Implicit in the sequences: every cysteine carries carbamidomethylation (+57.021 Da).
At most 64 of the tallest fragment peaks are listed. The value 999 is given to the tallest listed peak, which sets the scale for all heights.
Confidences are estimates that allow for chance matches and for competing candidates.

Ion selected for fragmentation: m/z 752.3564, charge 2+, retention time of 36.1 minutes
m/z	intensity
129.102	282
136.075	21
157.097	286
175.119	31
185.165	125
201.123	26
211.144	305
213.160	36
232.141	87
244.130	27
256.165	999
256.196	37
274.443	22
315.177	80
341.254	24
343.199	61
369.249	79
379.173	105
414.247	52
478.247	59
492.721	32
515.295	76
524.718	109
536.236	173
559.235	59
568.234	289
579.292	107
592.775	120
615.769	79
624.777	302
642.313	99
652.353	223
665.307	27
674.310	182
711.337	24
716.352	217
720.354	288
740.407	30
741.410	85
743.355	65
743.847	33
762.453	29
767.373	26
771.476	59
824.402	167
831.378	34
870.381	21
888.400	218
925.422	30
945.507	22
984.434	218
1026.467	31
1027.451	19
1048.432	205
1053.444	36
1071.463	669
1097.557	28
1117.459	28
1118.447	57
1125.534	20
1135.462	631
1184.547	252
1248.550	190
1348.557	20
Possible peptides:
#1 GVVISCGDHTVM[Oxidation]GR (99%)
PTMs: oxidation on M12 | Theoretical neutral mass: 1502.6970 Da | Precursor error: +0.8 ppm | Matched intensity: 89% | Measured neutral mass: 1502.698 Da | Residues whose order the peaks leave open: G1-V2
What each peak is: a2 129.102 | b2 157.097 | y1 175.119 | VI-CO internal 185.165 | IS internal 201.123 | VI internal 213.160 | y2 232.141 | b3 256.165 | y3-CH4SO 315.177 | a4 341.254 | b4 369.249 | y3 379.173 | y4-CH4SO 414.247 | y4 478.247 | y9-CH4SO(2+) 492.721 | y5-CH4SO 515.295 | y9(2+) 524.718 | y10-CH4SO(2+) 536.236 | y10-H2O(2+) 559.235 | y10(2+) 568.234 | y5 579.292 | y11-CH4SO(2+) 592.775 | y11-H2O(2+) 615.769 | y11(2+) 624.777 | y12-CH4SO(2+) 642.313 | y6-CH4SO 652.353 | y12(2+) 674.310 | y6 716.352 | precursor-CH4SO(2+) 720.354 | precursor-H2O(2+) 743.355 | precursor-NH3(2+) 743.847 | y8-CH4SO 824.402 | y7 831.378 | y8-H2O 870.381 | y8 888.400 | b9 925.422 | y9-CH4SO 984.434 | b10 1026.467 | y9 1048.432 | y10-CH4SO 1071.463 | y10-H2O 1117.459 | b11 1125.534 | y10 1135.462 | y11-CH4SO 1184.547 | y11 1248.550

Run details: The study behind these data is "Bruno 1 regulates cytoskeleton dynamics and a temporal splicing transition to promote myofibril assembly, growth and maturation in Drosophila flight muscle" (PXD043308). Sample species: Drosophila melanogaster. Sample details: material: flight muscle. Cleaved with trypsin. Data were collected with HCD fragmentation on Q Exactive HF.